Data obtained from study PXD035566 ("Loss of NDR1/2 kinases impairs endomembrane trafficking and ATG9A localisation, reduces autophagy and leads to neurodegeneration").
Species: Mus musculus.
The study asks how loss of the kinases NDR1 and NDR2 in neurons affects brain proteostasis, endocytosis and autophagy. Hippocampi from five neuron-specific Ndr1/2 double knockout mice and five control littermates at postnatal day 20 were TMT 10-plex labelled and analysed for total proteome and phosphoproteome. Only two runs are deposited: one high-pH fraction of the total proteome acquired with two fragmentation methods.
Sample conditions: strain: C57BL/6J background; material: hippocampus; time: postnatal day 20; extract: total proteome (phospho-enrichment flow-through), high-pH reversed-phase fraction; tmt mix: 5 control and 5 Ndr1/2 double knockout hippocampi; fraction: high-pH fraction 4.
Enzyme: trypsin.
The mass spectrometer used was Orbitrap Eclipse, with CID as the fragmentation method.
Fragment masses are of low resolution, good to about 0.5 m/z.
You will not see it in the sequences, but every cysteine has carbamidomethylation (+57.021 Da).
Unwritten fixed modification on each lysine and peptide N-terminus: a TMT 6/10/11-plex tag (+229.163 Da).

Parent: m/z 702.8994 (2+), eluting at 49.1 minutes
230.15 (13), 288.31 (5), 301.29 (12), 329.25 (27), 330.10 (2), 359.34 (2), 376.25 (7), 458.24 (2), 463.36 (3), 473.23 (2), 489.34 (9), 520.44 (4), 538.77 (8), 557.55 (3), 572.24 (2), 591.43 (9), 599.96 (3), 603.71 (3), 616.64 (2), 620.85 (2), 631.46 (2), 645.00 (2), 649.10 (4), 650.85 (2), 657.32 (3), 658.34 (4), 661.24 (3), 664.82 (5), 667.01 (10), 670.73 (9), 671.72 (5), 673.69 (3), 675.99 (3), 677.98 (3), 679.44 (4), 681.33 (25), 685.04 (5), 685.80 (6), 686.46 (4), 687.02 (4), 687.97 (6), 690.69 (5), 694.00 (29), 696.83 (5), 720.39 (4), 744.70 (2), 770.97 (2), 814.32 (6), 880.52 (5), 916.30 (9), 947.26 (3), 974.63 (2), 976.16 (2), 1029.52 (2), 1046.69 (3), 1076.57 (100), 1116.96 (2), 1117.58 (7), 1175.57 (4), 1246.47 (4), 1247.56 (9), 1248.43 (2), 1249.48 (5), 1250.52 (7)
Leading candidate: VPVCEAGSK, probability 0.99
Modifications: only the fixed ones
Chemical formula: C55[13C]8H107N13[15N]2O18S
Calculated monoisotopic mass: 1403.7848 Da
Precursor error: -0.4 ppm
Bonds covered: 7 of 8
Protein: CUB and sushi domain-containing protein 3 (Csmd3, Q80T79)
Protein positions: 3463-3471
Order not fixed by the main ion series: P2-V3
Ion assignments: 301.29: a1, 329.25: b1, 359.34: y1-NH3, 376.25: y1, 463.36: y2, 520.44: y3, 538.77: y8++, 591.43: y4, 694.00: parent-H2O++, 720.39: y5, 814.32: b5, 880.52: y6, 1029.52: b8, 1076.57: y8